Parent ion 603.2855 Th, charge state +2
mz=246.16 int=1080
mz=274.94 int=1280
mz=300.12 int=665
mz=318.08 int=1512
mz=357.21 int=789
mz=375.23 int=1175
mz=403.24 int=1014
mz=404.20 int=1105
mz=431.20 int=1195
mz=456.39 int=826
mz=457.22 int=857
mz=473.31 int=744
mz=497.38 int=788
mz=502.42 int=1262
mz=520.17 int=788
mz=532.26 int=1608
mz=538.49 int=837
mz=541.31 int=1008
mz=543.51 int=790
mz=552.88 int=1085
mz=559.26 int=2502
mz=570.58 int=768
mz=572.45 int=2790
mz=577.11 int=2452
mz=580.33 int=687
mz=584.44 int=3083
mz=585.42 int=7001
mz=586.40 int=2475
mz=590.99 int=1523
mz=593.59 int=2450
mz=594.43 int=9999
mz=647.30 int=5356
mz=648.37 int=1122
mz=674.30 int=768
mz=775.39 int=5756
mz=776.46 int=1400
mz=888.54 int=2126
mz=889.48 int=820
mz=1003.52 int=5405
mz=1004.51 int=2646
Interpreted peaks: y4 = 404.20, y5 = 532.26, y6 = 647.30, y7 = 775.39, y8 = 888.54, y9 = 1003.52, y9++ = 502.42, y10++ = 552.88, b3 = 318.08, b4 = 431.20, b5 = 559.26, b6 = 674.30, b3-H2O = 300.12, b5-H2O = 541.31, a4 = 403.24, parent-H2O++ = 594.43, y6 M+1 = 648.37, y7 M+1 = 776.46, y8 M+1 = 889.48, y9 M+1 = 1004.51
Call: TTDLQDQEGAK, almost certain
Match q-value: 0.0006
Precursor neutral mass: 1204.556 Da

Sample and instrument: Sample details: run type: fraction series; organism: Methanosaeta and Candidatus Velamenicoccus archaeovorus (enrichment culture); material: cells; medium: methanogenic medium with limonene as carbon source; fraction: gel slice 10. Digest: trypsin. Fragmentation by CID; spectra measured on LTQ Orbitrap Velos. MS2 resolution: low (0.5 m/z tolerance).